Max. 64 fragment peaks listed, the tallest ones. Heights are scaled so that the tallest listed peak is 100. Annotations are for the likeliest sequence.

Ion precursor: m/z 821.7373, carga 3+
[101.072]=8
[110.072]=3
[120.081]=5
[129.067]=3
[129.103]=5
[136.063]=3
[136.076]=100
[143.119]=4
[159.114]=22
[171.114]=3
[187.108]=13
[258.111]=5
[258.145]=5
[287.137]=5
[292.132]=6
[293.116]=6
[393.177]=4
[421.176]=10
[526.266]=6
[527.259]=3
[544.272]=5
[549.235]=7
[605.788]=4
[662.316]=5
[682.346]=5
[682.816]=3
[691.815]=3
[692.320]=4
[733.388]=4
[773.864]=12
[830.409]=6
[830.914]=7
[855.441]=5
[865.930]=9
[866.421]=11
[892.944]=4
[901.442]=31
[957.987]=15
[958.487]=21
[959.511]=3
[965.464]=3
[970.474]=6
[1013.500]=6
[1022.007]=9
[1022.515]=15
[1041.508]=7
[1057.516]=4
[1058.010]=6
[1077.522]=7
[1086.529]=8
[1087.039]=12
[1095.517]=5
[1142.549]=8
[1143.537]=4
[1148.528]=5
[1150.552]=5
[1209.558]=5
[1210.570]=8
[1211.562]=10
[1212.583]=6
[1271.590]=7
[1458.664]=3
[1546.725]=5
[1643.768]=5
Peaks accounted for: 855.441 (y(7)), 970.474 (y(8)), 1041.508 (y(9)), 1142.549 (y(10)), 1271.590 (y(11)), 1546.725 (y(13)), 773.864 (y(13)++), 830.409 (y(14)++), 865.930 (y(15)++), 901.442 (y(16)++), 957.987 (y(17)++), 1022.007 (y(18)++), 1086.529 (y(19)++), 129.067 (b(2)), 292.132 (b(3)), 421.176 (b(4)), 549.235 (b(5)), 662.316 (b(6)), 129.103 (y(1)-H2O), 691.815 (y(12)-NH3++), 892.944 (y(16)-NH3++), 1013.500 (y(18)-NH3++), 1077.522 (y(19)-H2O++), 1150.552 (b(21)-NH3++), 101.072 (a(2)), 393.177 (a(4)), 258.111 (int. EQ), 258.145 (int. EK), 293.116 (int. YE), 110.072 (imm H), 120.081 (imm F), 136.076 (imm Y), 692.320 (y(12)-NH3++ iso1), 830.914 (y(14)++ iso1), 958.487 (y(17)++ iso1), 1022.515 (y(18)++ iso1), 1087.039 (y(19)++ iso1)
Peptide: AGYEQIAAIFQETADNEKEHAK [99%]
Monoisotopic mass: 2462.1714 Da | Share of listed intensity explained: 71% | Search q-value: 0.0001 | Observed mass: 2462.190 Da | Order not fixed by the main ion series: A1-G2, F10-Q11, N16-K22

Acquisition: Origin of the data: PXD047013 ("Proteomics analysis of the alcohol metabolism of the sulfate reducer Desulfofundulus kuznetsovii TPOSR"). Sampled organism(s): Desulfofundulus sp. TPOSR. Sample details: strain: TPOSR (DSM 110707); genome: GCF_011393055.1; material: cells; treatment: lactate (20 mM) as electron donor; time: mid-exponential phase. The peptides result from digestion with trypsin. For these measurements the instrument was Orbitrap Exploris 480 and fragmentation was done by HCD.